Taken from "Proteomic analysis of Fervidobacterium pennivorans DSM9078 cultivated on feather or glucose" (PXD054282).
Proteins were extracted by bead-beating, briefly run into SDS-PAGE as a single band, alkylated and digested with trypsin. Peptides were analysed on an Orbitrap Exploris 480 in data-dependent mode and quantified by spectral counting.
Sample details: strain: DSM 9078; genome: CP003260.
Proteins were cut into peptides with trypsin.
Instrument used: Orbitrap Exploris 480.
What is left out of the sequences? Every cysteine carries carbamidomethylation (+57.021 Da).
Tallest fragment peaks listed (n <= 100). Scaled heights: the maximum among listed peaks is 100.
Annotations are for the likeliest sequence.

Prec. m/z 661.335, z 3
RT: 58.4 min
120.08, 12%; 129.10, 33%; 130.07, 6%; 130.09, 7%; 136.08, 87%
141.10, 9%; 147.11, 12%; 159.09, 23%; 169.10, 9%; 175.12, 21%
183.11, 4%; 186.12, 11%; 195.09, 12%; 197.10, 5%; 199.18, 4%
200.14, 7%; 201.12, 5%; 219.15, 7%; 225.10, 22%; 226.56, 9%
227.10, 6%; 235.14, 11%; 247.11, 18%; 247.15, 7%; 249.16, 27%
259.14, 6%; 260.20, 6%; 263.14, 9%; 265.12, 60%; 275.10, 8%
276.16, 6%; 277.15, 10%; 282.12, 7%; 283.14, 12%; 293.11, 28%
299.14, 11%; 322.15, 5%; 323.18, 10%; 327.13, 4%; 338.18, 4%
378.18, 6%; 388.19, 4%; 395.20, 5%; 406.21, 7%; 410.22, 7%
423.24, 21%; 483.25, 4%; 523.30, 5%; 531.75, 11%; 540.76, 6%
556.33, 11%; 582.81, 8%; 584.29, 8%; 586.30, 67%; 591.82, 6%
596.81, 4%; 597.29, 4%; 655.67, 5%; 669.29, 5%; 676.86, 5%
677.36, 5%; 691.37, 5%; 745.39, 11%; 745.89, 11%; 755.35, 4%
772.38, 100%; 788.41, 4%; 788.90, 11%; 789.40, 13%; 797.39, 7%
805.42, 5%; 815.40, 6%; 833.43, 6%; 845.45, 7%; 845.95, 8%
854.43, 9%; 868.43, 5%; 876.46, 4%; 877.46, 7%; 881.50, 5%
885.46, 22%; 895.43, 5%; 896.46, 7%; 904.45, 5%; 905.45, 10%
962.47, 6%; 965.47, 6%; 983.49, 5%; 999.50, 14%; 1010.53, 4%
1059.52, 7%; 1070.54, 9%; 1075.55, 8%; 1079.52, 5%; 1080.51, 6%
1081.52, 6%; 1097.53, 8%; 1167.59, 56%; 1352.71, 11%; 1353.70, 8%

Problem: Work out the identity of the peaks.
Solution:
* 175.12 = y1
* 276.16 = y2
* 423.24 = y3
* 586.30 = y4
* 772.38 = y5
* 885.46 = y6
* 999.50 = y7
* 1070.54 = y8
* 1167.59 = y9
* 584.29 = y9²⁺
* 1352.71 = y11
* 676.86 = y11²⁺
* 745.39 = y12²⁺
* 788.90 = y13²⁺
* 845.45 = y14²⁺
* 293.11 = b2
* 815.40 = b7
* 983.49 = b9
* 1097.53 = b10
* 904.45 = b15²⁺
* 259.14 = y2-NH3
* 755.35 = y5-NH3
* 378.18 = y5-NH3²⁺
* 868.43 = y6-NH3
* 275.10 = b2-H2O
* 388.19 = b3-H2O
* 669.29 = b6-H2O
* 797.39 = b7-H2O
* 895.43 = b8-NH3
* 483.25 = b9-H2O²⁺
* 1079.52 = b10-H2O
* 1080.51 = b10-NH3
* 540.76 = b10-NH3²⁺
* 596.81 = b11-H2O²⁺
* 265.12 = a2
* 655.67 = parent-NH3³⁺
* 141.10 = internal-PA-CO
* 169.10 = internal-PA
* 183.11 = internal-LS-H2O
* 186.12 = internal-GK
* 195.09 = internal-HG
* 197.10 = internal-SH-CO
* 201.12 = internal-LS
* 225.10 = internal-SH
* 249.16 = internal-YL-CO
* 277.15 = internal-YL
* 282.12 = internal-SHG
* 283.14 = internal-PAN
* 323.18 = internal-HGK
* 338.18 = internal-LSH
* 395.20 = internal-LSHG
* 410.22 = internal-SHGK
* 120.08 = imm. F
* 136.08 = imm. Y
* 159.09 = imm. W
* 677.36 = y11²⁺ iso1
* 745.89 = y12²⁺ iso1
* 789.40 = y13²⁺ iso1
* 845.95 = y14²⁺ iso1
* 1081.52 = b10-NH3 iso1

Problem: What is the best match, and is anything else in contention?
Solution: EYLSHGKPANIWYFTR (0.99)

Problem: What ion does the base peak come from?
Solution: The signal at m/z 772.38 is annotated y5: the last 5 residues (WYFTR), charge 1+.

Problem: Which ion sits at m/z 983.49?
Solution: The ion b9 gives the peak at m/z 983.49; it corresponds to the first 9 residues (EYLSHGKPA), charge 1+.

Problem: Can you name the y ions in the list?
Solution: y1, y2, y3, y4, y5, y6, y7, y8, y9, y11, y12, y13 and y14.